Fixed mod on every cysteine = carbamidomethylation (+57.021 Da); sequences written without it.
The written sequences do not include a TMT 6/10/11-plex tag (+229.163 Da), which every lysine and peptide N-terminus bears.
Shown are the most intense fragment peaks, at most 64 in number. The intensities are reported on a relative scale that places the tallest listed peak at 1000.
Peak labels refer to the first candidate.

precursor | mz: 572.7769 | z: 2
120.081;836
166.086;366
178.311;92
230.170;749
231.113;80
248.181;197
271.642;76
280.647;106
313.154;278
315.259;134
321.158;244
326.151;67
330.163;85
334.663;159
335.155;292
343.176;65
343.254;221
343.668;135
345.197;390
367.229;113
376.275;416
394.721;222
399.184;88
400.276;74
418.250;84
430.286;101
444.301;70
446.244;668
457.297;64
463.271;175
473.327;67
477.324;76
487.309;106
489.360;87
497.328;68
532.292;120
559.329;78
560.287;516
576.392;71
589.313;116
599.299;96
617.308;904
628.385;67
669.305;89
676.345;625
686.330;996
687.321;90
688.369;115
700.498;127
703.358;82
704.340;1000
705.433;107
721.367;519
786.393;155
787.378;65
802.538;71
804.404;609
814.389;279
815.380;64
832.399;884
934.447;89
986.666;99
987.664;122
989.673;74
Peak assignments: {"Imm-F": 120.08, "y1": 166.09, "whole tag": 230.17, "y2": 313.15, "b1": 345.20, "a2": 418.25, "b2": 446.24, "a3": 532.29, "b3": 560.29, "a4": 589.31, "b4-H2O": 599.30, "b4": 617.31, "a5": 676.35, "b5-H2O": 686.33, "b5": 704.34, "a6": 804.40, "b6-H2O": 814.39, "b6-NH3": 815.38, "b6": 832.40}
Peptide: DTNGSQFF
Probability correct: 99%
Not ruled out: nothing close
Molecular formula: C48[13C]4H74N11[15N]O17 | Mass error: -0.6 ppm | Share of listed intensity explained: 63% | Bond coverage: 7 of 7 | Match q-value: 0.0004 | Stretches of unproven order: none

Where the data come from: The material is from Mus musculus. Experimental condition: material: jejunal tissue. Proteolysis: trypsin. Recorded with HCD fragmentation (instrument: Orbitrap Fusion Lumos).